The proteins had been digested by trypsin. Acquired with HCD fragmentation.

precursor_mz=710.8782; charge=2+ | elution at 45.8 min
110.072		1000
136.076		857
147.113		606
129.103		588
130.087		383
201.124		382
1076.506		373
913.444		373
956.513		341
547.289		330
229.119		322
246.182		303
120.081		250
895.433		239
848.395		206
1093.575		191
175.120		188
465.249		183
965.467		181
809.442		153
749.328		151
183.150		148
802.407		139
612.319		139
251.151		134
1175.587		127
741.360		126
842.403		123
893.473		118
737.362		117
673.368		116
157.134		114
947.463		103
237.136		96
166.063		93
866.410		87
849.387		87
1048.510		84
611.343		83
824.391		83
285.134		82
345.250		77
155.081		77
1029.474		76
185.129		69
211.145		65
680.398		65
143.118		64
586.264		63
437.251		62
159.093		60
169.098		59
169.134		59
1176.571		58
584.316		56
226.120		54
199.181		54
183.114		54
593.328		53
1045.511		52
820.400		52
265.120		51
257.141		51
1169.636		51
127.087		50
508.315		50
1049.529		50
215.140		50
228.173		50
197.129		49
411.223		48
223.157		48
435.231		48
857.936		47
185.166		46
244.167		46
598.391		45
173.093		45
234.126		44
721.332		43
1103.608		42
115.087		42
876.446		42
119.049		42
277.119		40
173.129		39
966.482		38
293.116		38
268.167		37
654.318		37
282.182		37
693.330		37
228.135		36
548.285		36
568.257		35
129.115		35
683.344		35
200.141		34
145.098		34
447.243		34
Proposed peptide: DLVHFETAYVVK (prob. 99%)
PTMs: none; Formula: C67H101N15O19; Calculated monoisotopic mass: 1419.7398 Da; Mass error: +1.4 ppm; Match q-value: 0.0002; Order taken from the database: D1-L2
Peak assignments: 147.11 y1, 246.18 y2, 345.25 y3, 508.32 y4, 680.40 y6, 809.44 y7, 956.51 y8, 1093.58 y9, 547.29 y9^2, 229.12 b2, 465.25 b4, 612.32 b5, 741.36 b6, 842.40 b7, 913.44 b8, 1076.51 b9, 1175.59 b10, 129.10 y1-H2O, 130.09 y1-NH3, 228.17 y2-H2O, 824.39 b7-H2O, 895.43 b8-H2O, 201.12 a2, 437.25 a4, 1048.51 a9, 145.10 internal-TA-CO, 155.08 internal-TA-H2O, 173.09 internal-TA, 237.14 internal-VH, 257.14 internal-HF-CO, 277.12 internal-FE, 285.13 internal-HF, 110.07 Imm-H, 120.08 Imm-F, 136.08 Imm-Y